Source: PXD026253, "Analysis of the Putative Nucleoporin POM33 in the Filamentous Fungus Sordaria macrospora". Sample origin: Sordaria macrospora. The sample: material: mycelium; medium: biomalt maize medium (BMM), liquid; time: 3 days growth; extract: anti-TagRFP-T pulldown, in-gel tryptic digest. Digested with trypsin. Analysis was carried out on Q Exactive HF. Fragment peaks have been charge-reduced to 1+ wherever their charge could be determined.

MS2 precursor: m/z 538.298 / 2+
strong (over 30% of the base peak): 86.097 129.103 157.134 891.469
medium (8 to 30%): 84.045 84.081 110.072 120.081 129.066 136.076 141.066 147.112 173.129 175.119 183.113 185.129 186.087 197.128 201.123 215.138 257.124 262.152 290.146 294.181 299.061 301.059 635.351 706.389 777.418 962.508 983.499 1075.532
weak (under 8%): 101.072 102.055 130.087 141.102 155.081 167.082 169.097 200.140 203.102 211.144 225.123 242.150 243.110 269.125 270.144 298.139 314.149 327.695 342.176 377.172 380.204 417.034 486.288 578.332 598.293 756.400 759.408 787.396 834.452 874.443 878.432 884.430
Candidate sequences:
1. LAGGAAGGGAVFK (confident, 99%)
Mods: none
Chemical formula: C48H78N14O14
Theoretical neutral mass: 1074.5822 Da
Matched intensity: 54%
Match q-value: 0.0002
Protein match: Thioredoxin domain-containing protein (SMACR_01288, A0A8S9A085)
Observed mass: 1074.581 Da
Stretches of unproven order: G4-A5, G8-V11
Labelled peaks: 84.08 imm(K-NH3), 86.10 imm(L/I), 101.07 internal-AG-CO, 120.08 imm(F), 129.07 internal-AG, 129.10 y1-H2O, 130.09 y1-NH3, 147.11 y1, 157.13 a2, 185.13 b2, 186.09 internal-AGG, 242.15 b3, 243.11 internal-AGGG, 257.12 internal-AGGA, 294.18 y2, 578.33 y6, 635.35 y7, 706.39 y8, 834.45 y10, 874.44 y11-NH3, 891.47 y11, 962.51 y12